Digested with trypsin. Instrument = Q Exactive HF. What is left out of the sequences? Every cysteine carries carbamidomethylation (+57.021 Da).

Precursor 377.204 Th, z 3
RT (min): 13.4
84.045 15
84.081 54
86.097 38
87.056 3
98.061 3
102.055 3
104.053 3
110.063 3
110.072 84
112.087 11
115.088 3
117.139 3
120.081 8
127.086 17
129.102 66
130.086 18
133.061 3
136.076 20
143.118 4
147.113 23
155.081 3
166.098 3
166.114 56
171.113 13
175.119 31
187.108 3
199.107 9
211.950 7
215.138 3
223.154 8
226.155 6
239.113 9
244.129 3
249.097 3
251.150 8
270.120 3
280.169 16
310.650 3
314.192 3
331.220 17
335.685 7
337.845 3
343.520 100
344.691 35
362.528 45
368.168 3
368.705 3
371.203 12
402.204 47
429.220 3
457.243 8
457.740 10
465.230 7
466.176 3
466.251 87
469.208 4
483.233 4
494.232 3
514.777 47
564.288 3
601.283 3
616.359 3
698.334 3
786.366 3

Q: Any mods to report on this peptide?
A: The answer is no.

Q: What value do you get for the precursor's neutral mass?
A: Taking the proton mass 1.00728 off the m/z and then multiplying by 3 gives 1128.590 Da.

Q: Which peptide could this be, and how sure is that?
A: {"TPKDEIDRR": "almost certain, 99%"}

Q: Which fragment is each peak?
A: immonium E-H2O at 84.045; immonium K-NH3 at 84.081; immonium L/I at 86.097; immonium E at 102.055; immonium R-NH3 at 112.087; y2^2 at 166.114; a2 at 171.113; y1 at 175.119; b2 at 199.107; int(PK) at 226.155; int(KD) at 244.129; y4^2 at 280.169; y2-NH3 at 314.192; y2 at 331.220; y5-H2O^2 at 335.685; y8^3 at 343.520; y5^2 at 344.691; precursor-H2O^3 at 371.203; y6^2 at 402.204; y3-NH3 at 429.220; y7-H2O^2 at 457.243; y7-NH3^2 at 457.740; y7^2 at 466.251; y8^2 at 514.777; int(PKDEID) at 698.334; y6-NH3 at 786.366